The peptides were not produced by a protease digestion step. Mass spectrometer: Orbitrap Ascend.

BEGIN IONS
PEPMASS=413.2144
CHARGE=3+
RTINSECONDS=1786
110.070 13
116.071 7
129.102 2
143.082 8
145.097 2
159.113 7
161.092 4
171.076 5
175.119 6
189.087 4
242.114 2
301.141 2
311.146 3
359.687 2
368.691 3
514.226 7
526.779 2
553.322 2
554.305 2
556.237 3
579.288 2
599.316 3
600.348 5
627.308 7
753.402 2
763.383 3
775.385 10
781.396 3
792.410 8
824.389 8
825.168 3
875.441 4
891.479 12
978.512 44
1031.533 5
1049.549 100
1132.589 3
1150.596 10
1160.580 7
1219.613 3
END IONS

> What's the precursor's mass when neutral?
Using (m/z − 1.00728) × 3, the mass is 1236.621 Da.

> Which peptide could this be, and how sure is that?
STASVGRFQER
Estimated confidence: 99%

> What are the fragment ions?
161.09: a2; 171.08: b2-H2O; 175.12: y1; 189.09: b2; 242.11: b3-H2O; 359.69: y5-NH3^2; 579.29: y4; 775.39: y6-NH3; 792.41: y6; 891.48: y7; 978.51: y8; 1031.53: y9-H2O; 1049.55: y9; 1132.59: y10-H2O; 1150.60: y10

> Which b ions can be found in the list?
b2.

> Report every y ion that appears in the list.
y1, y4, y6, y7, y8, y9 and y10.

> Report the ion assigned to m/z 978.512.
It is y8 at m/z 978.512: the last 8 residues (SVGRFQER), charge 1+.